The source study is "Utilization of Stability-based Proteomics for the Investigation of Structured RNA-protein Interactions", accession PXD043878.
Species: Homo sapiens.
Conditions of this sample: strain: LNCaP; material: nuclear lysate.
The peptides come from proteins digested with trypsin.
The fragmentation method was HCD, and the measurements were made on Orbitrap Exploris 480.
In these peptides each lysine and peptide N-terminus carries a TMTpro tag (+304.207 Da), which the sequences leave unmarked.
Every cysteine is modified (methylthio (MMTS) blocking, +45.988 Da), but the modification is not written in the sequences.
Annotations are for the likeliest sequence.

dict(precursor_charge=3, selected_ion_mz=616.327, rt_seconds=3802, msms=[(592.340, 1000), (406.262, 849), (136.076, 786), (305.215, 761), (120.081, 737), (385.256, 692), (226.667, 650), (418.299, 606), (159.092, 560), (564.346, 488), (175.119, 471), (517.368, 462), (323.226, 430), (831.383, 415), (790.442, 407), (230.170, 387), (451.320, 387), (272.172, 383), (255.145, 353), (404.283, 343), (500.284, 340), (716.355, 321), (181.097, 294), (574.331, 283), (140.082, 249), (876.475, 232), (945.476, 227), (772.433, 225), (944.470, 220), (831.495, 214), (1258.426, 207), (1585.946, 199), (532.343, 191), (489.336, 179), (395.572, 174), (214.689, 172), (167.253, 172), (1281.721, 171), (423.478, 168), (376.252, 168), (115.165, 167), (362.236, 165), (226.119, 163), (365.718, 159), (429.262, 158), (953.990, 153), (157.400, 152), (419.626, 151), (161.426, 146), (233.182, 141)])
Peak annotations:
- immonium W, 159.092
- y1+, 175.119
- y2-NH3+, 255.145
- y2+, 272.172
- whole tag, 305.215
- y3+, 385.256
- b1+, 406.262
- y4+, 500.284
- a2+, 564.346
- b2-H2O+, 574.331
- b2+, 592.340
- y6+, 716.355
- b4-H2O+, 772.433
- b4+, 790.442
- y7+, 831.383
- y8+, 944.470
- y8+ M+1, 945.476
Candidates, best first:
1. TWPTIIDTDDLPR: 0.90
Formula: C77[13C]7H132N18[15N]2O26 | Calculated mass: 1845.9797 Da | Share of listed intensity explained: 47% | From protein: Disco-interacting protein 2 homolog B (DIP2B, Q9P265) | Position in protein: 1126-1138 | Species: Homo sapiens | Order not fixed by the main ion series: P3-T4, T8-D9